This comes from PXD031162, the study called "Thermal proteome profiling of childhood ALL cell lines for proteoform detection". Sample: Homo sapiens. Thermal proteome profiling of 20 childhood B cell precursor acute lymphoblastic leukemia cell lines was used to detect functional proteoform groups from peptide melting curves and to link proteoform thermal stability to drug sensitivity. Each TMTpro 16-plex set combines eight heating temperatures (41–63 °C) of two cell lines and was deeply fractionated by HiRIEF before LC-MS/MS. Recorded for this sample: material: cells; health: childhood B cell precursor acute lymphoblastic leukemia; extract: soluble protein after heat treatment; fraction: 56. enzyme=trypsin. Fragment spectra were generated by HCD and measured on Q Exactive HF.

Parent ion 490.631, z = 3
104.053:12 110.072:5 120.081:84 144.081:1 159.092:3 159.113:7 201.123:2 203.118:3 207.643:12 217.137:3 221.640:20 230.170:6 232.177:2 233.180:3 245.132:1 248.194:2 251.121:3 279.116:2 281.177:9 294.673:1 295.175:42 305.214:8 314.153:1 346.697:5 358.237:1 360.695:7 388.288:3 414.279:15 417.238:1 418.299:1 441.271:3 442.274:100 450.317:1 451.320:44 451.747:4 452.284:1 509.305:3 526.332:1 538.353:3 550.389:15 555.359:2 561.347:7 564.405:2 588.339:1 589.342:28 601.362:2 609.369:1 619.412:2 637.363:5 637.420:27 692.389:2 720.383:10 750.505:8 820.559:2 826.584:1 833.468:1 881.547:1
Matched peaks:
  104.053 Imm-M
  110.072 Imm-H
  120.081 Imm-F
  201.123 int. LS
  217.137 int. ML-28
  221.640 b1^2
  245.132 int. ML
  251.121 int. FM-28
  279.116 int. FM
  295.175 b2^2
  305.214 whole tag
  360.695 b3^2
  414.279 a1
  417.238 b4^2
  442.274 b1
  451.320 y1
  451.747 b5-18^2
  550.389 y2
  561.347 a2
  589.342 b2
  619.412 y3-18
  637.420 y3
  692.389 a3
  720.383 b3
  750.505 y4
  833.468 b4
  881.547 y5
Suggested sequence: (+304.21)-HFMLSVK(+304.21) - very strong
Modified residues: a TMTpro tag on the N-terminus and a TMTpro tag on K7
Molecular formula: C56[13C]14H114N12[15N]4O15S
Monoisotopic mass: 1468.8721 Da
Bond coverage: 6 of 6
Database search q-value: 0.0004
Source protein: Recombining binding protein suppressor of hairless (RBPJ, Q06330)
Residues: 138-144
Precursor neutral mass: 1468.871 Da